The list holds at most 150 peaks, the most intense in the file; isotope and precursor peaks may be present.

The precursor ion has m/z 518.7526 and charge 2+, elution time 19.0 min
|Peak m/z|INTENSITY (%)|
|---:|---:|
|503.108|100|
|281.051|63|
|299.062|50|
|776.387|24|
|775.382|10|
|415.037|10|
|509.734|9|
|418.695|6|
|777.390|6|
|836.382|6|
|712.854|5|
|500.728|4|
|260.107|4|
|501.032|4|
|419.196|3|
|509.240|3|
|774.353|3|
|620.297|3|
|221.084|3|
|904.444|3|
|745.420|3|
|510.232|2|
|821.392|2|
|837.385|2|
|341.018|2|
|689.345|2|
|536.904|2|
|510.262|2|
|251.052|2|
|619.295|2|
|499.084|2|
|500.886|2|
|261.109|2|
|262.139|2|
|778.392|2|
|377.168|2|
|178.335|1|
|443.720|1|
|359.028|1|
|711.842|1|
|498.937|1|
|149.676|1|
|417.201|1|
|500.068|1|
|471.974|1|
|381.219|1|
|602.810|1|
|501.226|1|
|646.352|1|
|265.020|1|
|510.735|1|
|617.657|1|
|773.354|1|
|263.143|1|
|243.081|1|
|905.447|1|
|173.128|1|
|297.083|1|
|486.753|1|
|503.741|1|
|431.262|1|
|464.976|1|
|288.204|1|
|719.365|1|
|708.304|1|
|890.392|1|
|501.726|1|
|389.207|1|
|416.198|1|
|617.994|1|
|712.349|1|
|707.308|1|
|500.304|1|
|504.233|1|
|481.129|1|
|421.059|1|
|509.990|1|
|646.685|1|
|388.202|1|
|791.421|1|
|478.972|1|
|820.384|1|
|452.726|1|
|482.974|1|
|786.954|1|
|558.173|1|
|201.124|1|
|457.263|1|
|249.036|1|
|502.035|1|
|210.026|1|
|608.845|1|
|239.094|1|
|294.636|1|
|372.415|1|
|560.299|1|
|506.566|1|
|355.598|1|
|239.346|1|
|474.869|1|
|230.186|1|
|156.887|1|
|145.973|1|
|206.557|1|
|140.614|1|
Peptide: ISYYFSEK
Estimated confidence: 0.85
PTMs: none
Precursor error: -0.6 ppm
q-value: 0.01
Residues the ladder does not order: I1-S2, F5-E7
Fragment annotation:
y(4)	510.262
y(6)	836.382
y(6)++	418.695
b(2)	201.124
b(7)	890.392
b(4)-H2O	509.240
a(2)	173.128
y(6)++ isotope	419.196
y(6) isotope	837.385

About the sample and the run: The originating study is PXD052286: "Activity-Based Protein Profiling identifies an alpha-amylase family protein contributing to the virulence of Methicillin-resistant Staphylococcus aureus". The sample is from Staphylococcus aureus. The proteins underwent trypsin digestion. MS/MS on LTQ Orbitrap, fragmentation by CID.